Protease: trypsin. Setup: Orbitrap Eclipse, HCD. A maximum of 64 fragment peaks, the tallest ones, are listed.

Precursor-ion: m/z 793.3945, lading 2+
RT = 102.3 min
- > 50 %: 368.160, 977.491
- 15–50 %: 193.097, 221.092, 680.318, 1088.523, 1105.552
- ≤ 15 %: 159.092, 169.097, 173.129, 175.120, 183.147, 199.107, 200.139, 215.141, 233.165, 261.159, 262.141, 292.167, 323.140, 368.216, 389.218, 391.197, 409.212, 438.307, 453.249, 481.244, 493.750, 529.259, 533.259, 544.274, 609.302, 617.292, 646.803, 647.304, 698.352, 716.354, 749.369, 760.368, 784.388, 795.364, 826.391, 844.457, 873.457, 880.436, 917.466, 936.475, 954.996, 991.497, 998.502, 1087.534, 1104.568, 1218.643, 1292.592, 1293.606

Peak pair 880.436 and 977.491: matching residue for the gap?
Subtraction gives 97.055, which matches the residue mass of proline (P) (97.053).

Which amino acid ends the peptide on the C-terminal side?
Aspartate, written D.

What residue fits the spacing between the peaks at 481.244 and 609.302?
Gap 128.058: glutamine (Q), residue mass 128.059.

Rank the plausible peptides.
GYFIQPTVFGDVKD 99%

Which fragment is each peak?
m/z 977.491: y9
m/z 368.160: b3
m/z 1088.523: y10-NH3
m/z 193.097: a2
m/z 221.092: b2
m/z 680.318: y6
m/z 1105.552: y10
m/z 617.292: PTVFGD internal
m/z 233.165: FI-CO internal
m/z 1218.643: y11
m/z 533.259: y5
m/z 481.244: b4
m/z 262.141: y2
m/z 261.159: FI internal
m/z 1087.534: y10-H2O
m/z 784.388: parent-H2O++
m/z 389.218: FIQ internal
m/z 880.436: y8
m/z 609.302: b5
m/z 199.107: PT internal
m/z 453.249: a4
m/z 544.274: y10-H2O++

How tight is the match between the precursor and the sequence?
Against the calculated m/z of 793.3985, the error is -5.0 ppm.

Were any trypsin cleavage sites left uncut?
1 missed: after K13.